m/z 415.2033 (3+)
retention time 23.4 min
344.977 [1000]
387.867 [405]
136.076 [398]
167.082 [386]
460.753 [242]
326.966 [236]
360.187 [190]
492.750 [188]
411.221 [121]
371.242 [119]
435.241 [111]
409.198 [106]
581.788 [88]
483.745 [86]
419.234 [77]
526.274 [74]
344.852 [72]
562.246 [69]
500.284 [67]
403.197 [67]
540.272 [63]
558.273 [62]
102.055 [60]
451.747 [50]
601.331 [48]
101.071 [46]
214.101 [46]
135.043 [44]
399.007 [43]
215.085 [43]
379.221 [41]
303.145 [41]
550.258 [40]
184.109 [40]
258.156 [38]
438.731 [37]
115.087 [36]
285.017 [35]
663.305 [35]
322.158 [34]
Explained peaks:
101.07: a1
102.06: imm. E
136.08: imm. Y
258.16: y2-CH4SO
322.16: y2
371.24: y3-CH4SO
379.22: y6-CH4SO(2+)
409.20: precursor-H2O(3+)
411.22: y6(2+)
435.24: y3
460.75: y7-CH4SO(2+)
483.75: y7-H2O(2+)
492.75: y7(2+)
500.28: y4-CH4SO
526.27: y8-CH4SO(2+)
558.27: y8(2+)
562.25: b4-NH3
601.33: y5-CH4SO
Possible sequences: {"QMYRTEIRM[+15.9949]": "confident, 99%"}
Modified residues: oxidation on M9
Precursor mass error: +2.5 ppm
Matched intensity: 38%
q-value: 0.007
From protein: Large ribosomal subunit protein uL30 (RPL7, P18124)
Organism: Homo sapiens
Order not shown by the fragments: R4-E6, R8-M9

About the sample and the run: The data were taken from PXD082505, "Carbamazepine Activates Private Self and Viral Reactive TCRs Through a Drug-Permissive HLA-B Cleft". Taxon: Homo sapiens. The sample: strain: 721.221 B-lymphoblastoid cell line (monoallelic HLA); material: cells; genotype: HLA-B*15:02; treatment: no drug; extract: HLA class I-bound peptides (W6/32 immunoprecipitation, acid elution). The workflow contained no protease digestion step. MS instrument: Orbitrap Fusion | fragmentation: HCD.